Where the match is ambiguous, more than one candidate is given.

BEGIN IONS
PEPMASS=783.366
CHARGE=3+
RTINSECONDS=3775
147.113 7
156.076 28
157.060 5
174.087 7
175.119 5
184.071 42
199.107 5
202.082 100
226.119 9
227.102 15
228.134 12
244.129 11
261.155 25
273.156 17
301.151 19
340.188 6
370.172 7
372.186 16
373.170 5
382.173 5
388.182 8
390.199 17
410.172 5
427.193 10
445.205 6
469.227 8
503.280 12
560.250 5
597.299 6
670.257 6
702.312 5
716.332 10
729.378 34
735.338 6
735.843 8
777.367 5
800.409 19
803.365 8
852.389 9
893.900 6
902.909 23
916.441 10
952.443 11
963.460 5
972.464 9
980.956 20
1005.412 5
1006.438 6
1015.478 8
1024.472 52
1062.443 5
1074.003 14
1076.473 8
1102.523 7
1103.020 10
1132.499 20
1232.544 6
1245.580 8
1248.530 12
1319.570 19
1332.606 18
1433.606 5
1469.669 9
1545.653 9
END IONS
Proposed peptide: [Carbamidomethyl]-SGVSGVTSFHSIC[Carbamidomethyl]GDAPEIENK
Assignment confidence: probable
Modified residues: carbamidomethylation on the N-terminus and carbamidomethylation on C13 | Formula: C98H154N28O37S | Share of listed intensity explained: 75% | Cleavages seen: 18 of 21 | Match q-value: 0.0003 | Measured neutral mass: 2347.076 Da
Ions assigned: {"y1": 147.113, "a2": 174.087, "b2-H2O": 184.071, "internal PE-CO": 199.107, "b2": 202.082, "internal PE": 227.102, "y2-NH3": 244.129, "y2": 261.155, "a3": 273.156, "b3": 301.151, "internal PEI": 340.188, "b4-H2O": 370.172, "y3-H2O": 372.186, "y3-NH3": 373.170, "b4": 388.182, "y3": 390.199, "b5-H2O": 427.193, "b5": 445.205, "internal PEIE": 469.227, "y4": 503.280, "y6": 729.378, "y13^2": 735.338, "y13^2 iso1": 735.843, "prec-H2O^3": 777.367, "y7": 800.409, "y15^2": 852.389, "y16-H2O^2": 893.900, "y16^2": 902.909, "y17^2": 952.443, "y9": 972.464, "y18^2": 980.956, "y19^2": 1024.472, "y20^2": 1074.003, "y21^2": 1102.523, "y21^2 iso1": 1103.020, "y10": 1132.499, "y11": 1245.580, "y12": 1332.606, "y13": 1469.669}

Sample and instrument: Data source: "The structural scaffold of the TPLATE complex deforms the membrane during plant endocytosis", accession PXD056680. The origin of the sample is Arabidopsis thaliana. Enzymatic digestion was performed using trypsin.